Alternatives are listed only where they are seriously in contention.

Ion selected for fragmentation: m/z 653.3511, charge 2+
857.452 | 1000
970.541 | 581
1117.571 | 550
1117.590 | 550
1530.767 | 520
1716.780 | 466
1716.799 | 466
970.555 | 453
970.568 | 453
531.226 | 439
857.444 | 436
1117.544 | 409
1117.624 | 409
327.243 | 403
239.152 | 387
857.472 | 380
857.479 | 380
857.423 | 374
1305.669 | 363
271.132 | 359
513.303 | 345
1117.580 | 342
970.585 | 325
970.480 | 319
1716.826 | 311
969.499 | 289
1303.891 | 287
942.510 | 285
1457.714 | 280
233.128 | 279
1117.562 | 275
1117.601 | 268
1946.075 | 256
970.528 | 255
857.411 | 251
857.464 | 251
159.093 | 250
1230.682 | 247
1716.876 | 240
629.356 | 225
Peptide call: KVVWGTADIM[Oxidation]IG (99%)
Theoretical neutral mass: 1304.6799 Da | Backbone bonds with an ion: 6 of 11 | From protein: Matrilysin (MMP7, P09237) | Residues: 146-157 | Taxon: Homo sapiens | Neutral mass: 1304.688 Da
Annotated peaks: 327.243 is b3, 513.303 is b4, 857.452 is b8, 970.541 is b9, 1117.571 is b10, 1230.682 is b11, 159.093 is imm. W

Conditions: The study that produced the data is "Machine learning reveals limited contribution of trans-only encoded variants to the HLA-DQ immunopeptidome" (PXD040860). Organism: Homo sapiens. Sample details: run type: fraction series; strain: IHW09063; material: HLA-homozygous B lymphoblastoid cells; medium: RPMI with 15% fetal bovine serum and sodium pyruvate; extract: HLA-DQ-bound peptides (SPVL3 antibody affinity eluate); fraction: RP-HPLC fraction 23. Digestion: none; peptides measured without protease treatment. Tandem mass spectra were obtained on TripleTOF 5600.